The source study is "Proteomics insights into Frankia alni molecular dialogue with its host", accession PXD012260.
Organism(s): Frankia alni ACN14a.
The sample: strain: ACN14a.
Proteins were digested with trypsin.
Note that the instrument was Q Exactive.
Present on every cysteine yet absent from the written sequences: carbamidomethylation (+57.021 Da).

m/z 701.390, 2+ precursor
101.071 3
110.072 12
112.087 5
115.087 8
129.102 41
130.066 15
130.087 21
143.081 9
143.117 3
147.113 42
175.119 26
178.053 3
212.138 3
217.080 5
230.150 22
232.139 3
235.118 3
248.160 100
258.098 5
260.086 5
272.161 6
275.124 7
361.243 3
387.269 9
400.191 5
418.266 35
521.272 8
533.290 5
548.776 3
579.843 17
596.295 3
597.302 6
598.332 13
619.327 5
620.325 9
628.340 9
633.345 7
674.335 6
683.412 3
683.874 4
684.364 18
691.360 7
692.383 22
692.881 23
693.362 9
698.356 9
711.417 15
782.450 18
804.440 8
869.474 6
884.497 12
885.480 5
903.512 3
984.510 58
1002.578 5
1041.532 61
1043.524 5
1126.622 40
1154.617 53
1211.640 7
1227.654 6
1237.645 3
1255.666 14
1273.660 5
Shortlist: {"AGDRVVLASDGITK": "firm, 99%"}
Elemental formula: C59H104N18O21 | Matched intensity: 77% | Cleavages seen: 11 of 13 | Organism: Frankia alni | Observed mass: 1400.765 Da | Stretches of unproven order: A1-D3
Fragment annotation: {"101.071": "a2+", "112.087": "immonium R-NH3", "129.102": "y1-H2O+", "130.087": "y1-NH3+", "147.113": "y1+", "230.150": "y2-H2O+", "248.160": "y2+", "260.086": "int SDG", "272.161": "int LAS", "361.243": "y3+", "400.191": "b4+", "418.266": "y4+", "521.272": "b11++", "533.290": "y5+", "579.843": "y11++", "598.332": "b6+", "619.327": "b13-H2O++", "620.325": "y6+", "628.340": "b13++", "674.335": "y7-NH3+", "691.360": "y7+", "692.383": "parent-H2O++", "692.881": "parent-NH3++", "711.417": "b7+", "782.450": "b8+", "804.440": "y8+", "869.474": "b9+", "903.512": "y9+", "984.510": "b10+", "1002.578": "y10+", "1041.532": "b11+", "1126.622": "a12+", "1154.617": "b12+", "1237.645": "b13-H2O+", "1255.666": "b13+"}